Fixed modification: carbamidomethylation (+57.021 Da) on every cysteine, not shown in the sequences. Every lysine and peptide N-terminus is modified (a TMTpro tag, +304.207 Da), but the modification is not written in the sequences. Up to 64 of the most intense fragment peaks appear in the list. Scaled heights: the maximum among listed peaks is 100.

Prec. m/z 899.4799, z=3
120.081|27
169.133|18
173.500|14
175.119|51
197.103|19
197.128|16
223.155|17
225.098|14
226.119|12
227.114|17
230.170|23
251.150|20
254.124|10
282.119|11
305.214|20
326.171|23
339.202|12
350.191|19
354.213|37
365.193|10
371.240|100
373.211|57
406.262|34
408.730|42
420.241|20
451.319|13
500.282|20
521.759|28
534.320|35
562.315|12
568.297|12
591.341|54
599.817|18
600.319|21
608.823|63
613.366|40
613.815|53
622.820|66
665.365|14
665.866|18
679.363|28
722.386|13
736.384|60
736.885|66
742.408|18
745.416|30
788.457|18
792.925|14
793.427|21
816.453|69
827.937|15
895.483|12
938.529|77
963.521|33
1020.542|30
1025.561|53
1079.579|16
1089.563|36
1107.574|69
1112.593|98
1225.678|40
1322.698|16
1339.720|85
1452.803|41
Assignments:
y(1) +R: 175.119
y(3) +PV: 371.240
y(4) +E: 500.282
y(5) +I: 613.366
y(6) +E: 742.408
y(8) +PV: 938.529
y(9) +S: 1025.561
y(10) +S: 1112.593
y(11) +L: 1225.678
y(12) +N: 1339.720
y(13) +L: 1452.803
b(1) +T: 406.262
b(2) +Q: 534.320
b(3) +G: 591.341
b(5) +PG: 745.416
b(6) +A: 816.453
b(7) +F: 963.521
b(8) +G: 1020.542
b(9) +S: 1107.574
b(10)++ +H: 622.820
b(11)++ +L: 679.363
b(12)++ +N: 736.384
b(13)++ +L: 792.925
y(3)-NH3: 354.213
y(12)-NH3: 1322.698
b(9)-H2O: 1089.563
b(10)-H2O++: 613.815
a(6): 788.457
a(9): 1079.579
int(PV-CO): 169.133
int(SH-CO): 197.103
int(PV): 197.128
int(HL-CO): 223.155
int(SH): 225.098
int(PGA): 226.119
int(HL): 251.150
int(GSH): 282.119
int(PVE): 326.171
int(HLN): 365.193
int(PVEIE): 568.297
Imm-F: 120.081
whole tag: 305.214
b(12)++ 13C: 736.885
b(13)++ 13C: 793.427
Peptide: TQGPGAFGSHLNLSSPVEIEPVR
Estimated probability: 0.99
Modifications: only the fixed ones; Chemical formula: C113[13C]7H191N31[15N]2O37; Calculated mass: 2695.4254 Da; Precursor error: -2.8 ppm; Protein match: Ras and Rab interactor 1 (Rin1, P97680); Location: 474-496; Taxon: Rattus norvegicus; Precursor neutral mass: 2695.418 Da

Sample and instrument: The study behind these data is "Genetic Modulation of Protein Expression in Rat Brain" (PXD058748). The sample was obtained from Rattus norvegicus. Experimental condition: material: whole brain. The peptides come from proteins digested with trypsin. Fragmentation by HCD; spectra measured on Orbitrap Fusion.